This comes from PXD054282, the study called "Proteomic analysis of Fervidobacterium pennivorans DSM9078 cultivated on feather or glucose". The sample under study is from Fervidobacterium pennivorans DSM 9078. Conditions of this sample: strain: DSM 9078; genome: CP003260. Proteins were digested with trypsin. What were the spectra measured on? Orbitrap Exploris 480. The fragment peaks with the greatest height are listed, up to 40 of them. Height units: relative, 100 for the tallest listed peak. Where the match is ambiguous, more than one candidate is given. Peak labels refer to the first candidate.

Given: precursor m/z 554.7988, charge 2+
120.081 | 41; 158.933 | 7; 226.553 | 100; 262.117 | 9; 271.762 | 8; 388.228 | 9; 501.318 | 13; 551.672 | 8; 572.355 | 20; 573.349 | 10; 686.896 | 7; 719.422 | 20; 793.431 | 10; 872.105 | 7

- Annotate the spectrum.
  y4 = 388.228, y5 +I = 501.318, y6 +A = 572.355, y7 +F = 719.422, b2 +FN = 262.117, Imm-F = 120.081

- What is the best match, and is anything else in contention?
  FNQFAIAAAR
Confidence in the match: almost certain, 99%
Alternative assignments: none found

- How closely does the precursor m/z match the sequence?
  m/z (calc) = 554.7985; error = +0.5 ppm.

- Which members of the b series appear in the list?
  b2.

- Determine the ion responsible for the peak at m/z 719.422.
  The identity of the m/z 719.422 peak is y7: the last 7 residues (FAIAAAR), charge 1+.

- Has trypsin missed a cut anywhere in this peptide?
  Zero missed sites.